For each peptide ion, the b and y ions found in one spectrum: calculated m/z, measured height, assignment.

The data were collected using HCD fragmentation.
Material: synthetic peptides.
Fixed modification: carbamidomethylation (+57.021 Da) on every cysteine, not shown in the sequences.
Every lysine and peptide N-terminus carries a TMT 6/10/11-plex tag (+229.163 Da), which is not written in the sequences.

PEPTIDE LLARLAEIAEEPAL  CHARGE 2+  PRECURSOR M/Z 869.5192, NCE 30
203.139 7 y2
300.192 62 y3
343.254 6 b1
429.234 5 y4
456.338 4 b2
498.824 5 b7 2+
527.375 2 b3
555.366 7 b8 2+
590.884 8 b9 2+
655.406 32 b10 2+
719.927 100 b11 2+
768.453 31 b12 2+
803.972 34 b13 2+
867.598 4 b6
996.640 7 b7
1109.724 6 b8
1180.761 6 b9
1309.804 12 b10
1395.784 4 y13
1438.847 40 b11

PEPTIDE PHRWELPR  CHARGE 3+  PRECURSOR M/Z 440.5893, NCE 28
175.119 59 y1
232.645 12 b2 2+
272.172 24 y2
310.695 26 b3 2+
327.223 2 b1
350.692 2 y5 2+
385.256 43 y3
403.735 5 b4 2+
428.743 11 y6 2+
464.282 22 b2
468.256 100 b5 2+
497.272 11 y7 2+
514.298 34 y4
524.798 46 b6 2+
700.378 69 y5
856.479 1 y6
935.505 6 b5
993.538 2 y7
1048.589 2 b6

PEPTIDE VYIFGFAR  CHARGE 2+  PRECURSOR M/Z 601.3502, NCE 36
175.119 100 y1
246.156 7 y2
329.239 67 b1
393.224 3 y3
450.246 14 y4
492.302 64 b2
597.314 24 y5
605.386 67 b3
710.398 24 y6
752.454 29 b4
809.476 94 b5
873.462 97 y7
956.544 33 b6
1027.581 20 b7

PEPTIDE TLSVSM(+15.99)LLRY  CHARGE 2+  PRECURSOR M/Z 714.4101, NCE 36
182.081 11 y1
331.218 91 b1
338.182 16 y2
444.302 58 b2
451.266 20 y3
531.334 100 b3
564.350 32 y4
623.873 26 b9 2+
630.402 95 b4
717.434 89 b5
798.418 15 y6
864.470 67 b6
977.554 38 b7
1090.638 20 b8
1097.602 20 y9

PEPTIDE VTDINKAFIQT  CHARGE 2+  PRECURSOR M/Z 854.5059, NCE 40
120.066 2 y1
248.124 4 y2
329.239 52 b1
430.286 15 b2
545.313 100 b3
565.353 41 b6 2+
600.871 57 b7 2+
658.397 15 b4
674.405 45 b8 2+
730.948 10 b9 2+
772.440 17 b5
794.977 4 b10 2+
936.572 3 y6
1050.615 3 y7
1129.698 3 b6
1163.699 5 y8
1200.735 2 b7
1278.725 2 y9
1347.804 1 b8
1379.773 2 y10

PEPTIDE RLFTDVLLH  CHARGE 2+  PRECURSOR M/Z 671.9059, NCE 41
156.077 100 y1
269.161 12 y2
386.271 5 b1
431.753 67 b5 2+
481.287 7 b6 2+
537.829 5 b7 2+
862.498 77 b5
961.567 24 b6
1074.651 17 b7
1187.735 3 b8

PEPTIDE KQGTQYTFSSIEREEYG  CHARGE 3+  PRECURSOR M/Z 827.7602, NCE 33
239.103 15 y2
294.218 10 b1 2+
358.247 15 b2 2+
386.758 15 b3 2+
437.282 30 b4 2+
501.311 100 b5 2+
582.843 65 b6 2+
587.428 10 b1
633.366 80 b7 2+
653.289 20 y5
706.901 30 b8 2+
750.417 35 b9 2+
782.332 10 y6
793.933 25 b10 2+
850.475 15 b11 2+
873.556 5 b4
895.416 10 y7
914.996 15 b12 2+
1001.614 5 b5
1069.480 40 y9
1122.089 10 b15 2+
1216.548 35 y10
1317.596 25 y11
1480.659 10 y12

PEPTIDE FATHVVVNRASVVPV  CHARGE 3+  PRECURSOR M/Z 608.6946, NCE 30
215.139 100 y2
314.207 3 y3
343.695 19 b4 2+
377.239 1 b1
393.229 11 b5 2+
442.763 4 b6 2+
448.276 1 b2
549.323 6 b3
627.369 3 b9 2+
662.888 1 b10 2+
686.382 6 b4
706.404 15 b11 2+
727.446 1 y7
755.938 69 b12 2+
785.451 2 b5
805.472 100 b13 2+
841.489 2 y8
940.557 4 y9
1039.626 7 y10
1138.694 1 y11

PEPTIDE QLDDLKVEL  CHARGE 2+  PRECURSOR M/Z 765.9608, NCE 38
358.229 66 b1
359.239 6 y4 2+
471.313 17 b2
586.340 100 b3
587.350 7 y8 2+
635.892 34 b7 2+
700.414 46 b8 2+
701.367 80 b4
717.471 23 y4
814.451 23 b5
830.555 35 y5
945.582 22 y6
1060.609 14 y7
1173.693 16 y8

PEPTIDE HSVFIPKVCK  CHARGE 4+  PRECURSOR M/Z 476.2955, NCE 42
184.118 7 b1 2+
227.634 10 b2 2+
268.657 2 y2 2+
277.168 8 b3 2+
350.703 2 b4 2+
363.900 3 y5 3+
367.229 28 b1
376.276 15 y1
454.261 45 b2
496.820 14 y4 2+
536.306 21 y2
545.346 100 y5 2+
553.330 45 b3
601.888 4 y6 2+
635.375 11 y3
675.423 2 y7 2+
700.398 20 b4
1089.685 1 y5

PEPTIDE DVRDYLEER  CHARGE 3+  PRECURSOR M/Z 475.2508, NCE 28
175.119 10 y1
300.687 4 b3 2+
304.162 22 y2
345.197 62 b1
358.200 9 b4 2+
433.204 4 y3
439.732 2 b5 2+
444.266 1 b2
496.274 4 b6 2+
540.278 100 y8 2+
546.288 3 y4
560.795 24 b7 2+
625.317 8 b8 2+
709.352 2 y5
824.378 1 y6

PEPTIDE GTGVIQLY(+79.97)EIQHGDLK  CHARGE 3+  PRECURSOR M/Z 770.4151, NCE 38
287.192 6 b1
376.276 54 y1
388.239 6 b2
399.737 56 y5 2+
445.261 14 b3
489.360 52 y2
520.309 8 y7 2+
544.329 52 b4
604.387 15 y3
657.413 52 b5
661.408 100 y4
785.472 66 b6
798.467 53 y5
824.919 4 b12 2+
898.556 19 b7
910.943 10 b14 2+
926.526 10 y6
1039.610 5 y7
1141.586 10 b8
1168.652 4 y8
1270.628 20 b9
1383.712 15 b10
1511.771 5 b11